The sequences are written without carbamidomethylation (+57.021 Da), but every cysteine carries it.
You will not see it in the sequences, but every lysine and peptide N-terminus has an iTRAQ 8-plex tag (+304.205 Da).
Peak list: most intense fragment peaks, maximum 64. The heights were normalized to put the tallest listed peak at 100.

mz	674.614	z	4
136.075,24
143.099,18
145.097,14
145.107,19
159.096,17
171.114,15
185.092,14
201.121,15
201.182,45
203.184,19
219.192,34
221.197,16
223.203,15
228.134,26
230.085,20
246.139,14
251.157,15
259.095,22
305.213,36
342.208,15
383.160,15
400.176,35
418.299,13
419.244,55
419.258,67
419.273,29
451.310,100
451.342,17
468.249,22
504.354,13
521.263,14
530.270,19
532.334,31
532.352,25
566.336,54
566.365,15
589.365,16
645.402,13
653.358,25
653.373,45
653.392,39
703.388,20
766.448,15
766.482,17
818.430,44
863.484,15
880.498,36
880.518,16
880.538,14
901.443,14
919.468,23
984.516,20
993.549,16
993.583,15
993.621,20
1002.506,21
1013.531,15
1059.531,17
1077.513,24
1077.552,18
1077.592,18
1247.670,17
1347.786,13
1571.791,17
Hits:
- NIGNDTTGLGLNDILNLSDK - 0.99
Modified residues: only the fixed ones; Chemical formula: C101[13C]14H195N31[15N]2O40; Calculated monoisotopic mass: 2694.4649 Da; Bond coverage: 14 of 19; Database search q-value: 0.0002; Neutral mass: 2694.427 Da; Order not shown by the fragments: T7-G8, L9-G10, L11-I14
Identified fragments: 228.134 -> internal-GLG; 305.213 -> whole tag; 419.258 -> b1; 451.310 -> y1; 504.354 -> a2; 532.334 -> b2; 566.336 -> y2; 589.365 -> b3; 653.373 -> y3; 703.388 -> b4; 766.448 -> y4; 818.430 -> b5; 863.484 -> y5-NH3; 880.498 -> y5; 919.468 -> b6; 993.583 -> y6; 1002.506 -> b7-H2O; 1059.531 -> b8-H2O; 1077.552 -> b8; 1247.670 -> b10; 1571.791 -> b13-H2O

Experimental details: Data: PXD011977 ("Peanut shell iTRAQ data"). Organism: Arachis hypogaea. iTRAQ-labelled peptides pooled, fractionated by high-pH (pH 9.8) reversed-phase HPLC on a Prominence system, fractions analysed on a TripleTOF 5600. Sample details: run type: fraction series; material: shell; extract: high-pH reversed-phase peptide fraction; itraq channels: mixed treatment conditions. Digested with trypsin. Note that the instrument was TripleTOF 5600.